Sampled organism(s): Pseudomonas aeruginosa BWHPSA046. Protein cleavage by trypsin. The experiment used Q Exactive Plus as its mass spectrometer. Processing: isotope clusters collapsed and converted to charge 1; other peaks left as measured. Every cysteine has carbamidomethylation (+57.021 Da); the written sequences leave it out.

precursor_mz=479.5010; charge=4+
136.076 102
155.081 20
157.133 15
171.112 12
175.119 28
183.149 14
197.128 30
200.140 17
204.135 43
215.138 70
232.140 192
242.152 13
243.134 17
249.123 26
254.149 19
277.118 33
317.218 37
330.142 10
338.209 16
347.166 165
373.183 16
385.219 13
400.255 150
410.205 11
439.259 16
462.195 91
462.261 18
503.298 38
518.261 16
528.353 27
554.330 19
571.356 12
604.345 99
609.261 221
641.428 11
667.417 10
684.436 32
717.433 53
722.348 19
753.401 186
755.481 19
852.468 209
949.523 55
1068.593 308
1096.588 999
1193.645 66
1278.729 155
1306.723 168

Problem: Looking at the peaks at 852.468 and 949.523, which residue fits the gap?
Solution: The spacing of 97.055 matches proline (P), whose residue mass is 97.053.

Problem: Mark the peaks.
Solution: 175.12: y_1, 197.13: internal-VP, 232.14: y_2, 330.14: y_3-NH3, 347.17: y_3, 385.22: b_3, 410.21: y_7^2, 462.20: y_4, 609.26: y_5, 722.35: y_6, 753.40: b_6, 852.47: b_7, 949.52: b_8, 1068.59: a_9, 1096.59: b_9, 1193.65: b_10, 1278.73: a_11, 1306.72: b_11

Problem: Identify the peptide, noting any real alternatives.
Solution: {"RLDRPDVPFPLFDN[+0.9840]GR": 0.99}

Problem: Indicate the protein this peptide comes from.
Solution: Membrane protein insertase YidC (yidC, Q9HT06), residues 111 to 126.

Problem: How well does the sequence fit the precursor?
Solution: Since the calculated m/z is 479.5010, the error works out to +0.1 ppm.